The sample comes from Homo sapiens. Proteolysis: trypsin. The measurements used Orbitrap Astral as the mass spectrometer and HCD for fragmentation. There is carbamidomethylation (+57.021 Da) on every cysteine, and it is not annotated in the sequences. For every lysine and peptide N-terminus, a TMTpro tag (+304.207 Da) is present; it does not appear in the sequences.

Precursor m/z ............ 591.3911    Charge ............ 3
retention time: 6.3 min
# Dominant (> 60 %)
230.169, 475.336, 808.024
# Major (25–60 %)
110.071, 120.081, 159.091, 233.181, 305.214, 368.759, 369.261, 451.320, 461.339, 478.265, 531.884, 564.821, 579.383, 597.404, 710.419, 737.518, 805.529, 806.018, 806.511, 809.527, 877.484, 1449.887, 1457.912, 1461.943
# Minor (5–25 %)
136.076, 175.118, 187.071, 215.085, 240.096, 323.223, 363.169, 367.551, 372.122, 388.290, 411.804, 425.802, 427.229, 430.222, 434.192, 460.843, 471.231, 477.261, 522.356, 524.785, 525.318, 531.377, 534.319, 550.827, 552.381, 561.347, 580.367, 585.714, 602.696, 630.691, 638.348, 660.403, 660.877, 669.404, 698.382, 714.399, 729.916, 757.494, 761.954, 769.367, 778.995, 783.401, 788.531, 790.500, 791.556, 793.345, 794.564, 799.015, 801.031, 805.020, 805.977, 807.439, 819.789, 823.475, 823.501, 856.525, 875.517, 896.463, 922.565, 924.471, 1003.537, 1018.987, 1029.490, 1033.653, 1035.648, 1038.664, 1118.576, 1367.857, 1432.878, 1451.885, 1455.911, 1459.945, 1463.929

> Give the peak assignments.
305.214 cleaved tag
369.261 b1++
425.802 b2++
451.320 y1
475.336 b3++
531.884 b4++
579.383 y2
585.714 precursor-NH3+++
597.404 b5++
710.419 y3
737.518 b1
823.501 y4
922.565 y5
1035.648 y6

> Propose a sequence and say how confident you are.
1. KLVLMQK, secure

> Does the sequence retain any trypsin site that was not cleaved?
1 missed: after K1.

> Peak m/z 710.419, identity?
m/z 710.419 is due to y3, that is, the last 3 residues (MQK), charge 1+.